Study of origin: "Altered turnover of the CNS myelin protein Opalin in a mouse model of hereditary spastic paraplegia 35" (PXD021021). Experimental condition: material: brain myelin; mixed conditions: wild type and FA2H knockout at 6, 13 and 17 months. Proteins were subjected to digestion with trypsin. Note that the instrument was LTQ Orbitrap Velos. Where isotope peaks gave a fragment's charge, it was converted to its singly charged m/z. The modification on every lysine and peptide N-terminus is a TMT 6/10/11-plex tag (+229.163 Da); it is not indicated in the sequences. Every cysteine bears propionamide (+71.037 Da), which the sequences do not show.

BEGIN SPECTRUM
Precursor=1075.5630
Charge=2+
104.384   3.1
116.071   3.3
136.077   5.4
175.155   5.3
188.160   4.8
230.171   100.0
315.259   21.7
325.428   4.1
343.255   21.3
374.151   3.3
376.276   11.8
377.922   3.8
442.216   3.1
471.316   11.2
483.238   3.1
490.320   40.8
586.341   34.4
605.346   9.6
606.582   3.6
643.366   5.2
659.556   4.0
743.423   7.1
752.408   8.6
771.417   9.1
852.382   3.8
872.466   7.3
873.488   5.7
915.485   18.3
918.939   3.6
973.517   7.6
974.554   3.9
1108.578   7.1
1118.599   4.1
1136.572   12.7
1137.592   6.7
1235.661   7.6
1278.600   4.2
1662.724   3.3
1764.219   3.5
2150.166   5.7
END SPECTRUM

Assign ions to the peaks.
376.276 (y1), 490.320 (y2), 605.346 (y3), 752.408 (y4), 915.485 (y5), 343.255 (b1), 471.316 (b2), 586.341 (b3), 643.366 (b4), 771.417 (b5), 872.466 (b6), 973.517 (b7), 1136.572 (b8), 1235.661 (b9), 315.259 (a1), 743.423 (a5), 136.077 (immonium Y), 230.171 (cleaved tag)

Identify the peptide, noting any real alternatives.
IQDGQTTYVYFDNK (0.99)

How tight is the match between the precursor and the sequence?
The m/z should be 1075.5621 in theory, so the error is +0.8 ppm.

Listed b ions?
b1, b2, b3, b4, b5, b6, b7, b8 and b9.

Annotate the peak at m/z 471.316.
Assignment for m/z 471.316: b2, i.e. the first 2 residues (IQ), charge 1+.

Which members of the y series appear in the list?
y1, y2, y3, y4 and y5.